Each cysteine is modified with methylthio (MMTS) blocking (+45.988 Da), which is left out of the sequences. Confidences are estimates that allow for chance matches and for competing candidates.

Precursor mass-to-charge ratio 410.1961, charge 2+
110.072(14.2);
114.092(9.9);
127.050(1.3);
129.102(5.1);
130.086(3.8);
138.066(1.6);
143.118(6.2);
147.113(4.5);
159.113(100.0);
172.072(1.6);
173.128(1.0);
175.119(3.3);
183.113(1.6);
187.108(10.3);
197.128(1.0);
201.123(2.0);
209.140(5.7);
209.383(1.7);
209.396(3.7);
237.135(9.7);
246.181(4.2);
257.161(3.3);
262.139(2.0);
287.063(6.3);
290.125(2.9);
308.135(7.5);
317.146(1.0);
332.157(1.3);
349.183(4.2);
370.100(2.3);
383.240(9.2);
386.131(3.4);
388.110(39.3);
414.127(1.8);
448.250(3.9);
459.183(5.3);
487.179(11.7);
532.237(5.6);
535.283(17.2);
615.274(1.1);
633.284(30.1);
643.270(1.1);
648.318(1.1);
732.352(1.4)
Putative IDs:
1. SVTCHVK (99%)
Formula: C33H58N10O10S2 | Precursor error: -0.3 ppm | Cleavages seen: 6 of 6 | Stretches of unproven order: none
Assignments: immonium H (110.072); y1-H2O (129.102); y1-NH3 (130.086); y1 (147.113); a2 (159.113); int. VT-CO (173.128); int. VT-H2O (183.113); b2 (187.108); int. VT (201.123); int. HV-CO (209.140); int. HV (237.135); y2 (246.181); int. CH (287.063); y5^2 (317.146); int. TCH-H2O (370.100); y3 (383.240); int. CHV (386.131); int. TCH (388.110); int. VTCH (487.179); y4 (532.237); y5-H2O (615.274); y5 (633.284); y6 (732.352)

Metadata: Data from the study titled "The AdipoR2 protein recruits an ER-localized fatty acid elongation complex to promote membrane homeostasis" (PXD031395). Species listed for the study: Caenorhabditis elegans and Homo sapiens. Peptides were produced with trypsin as the protease. Fragmentation: HCD.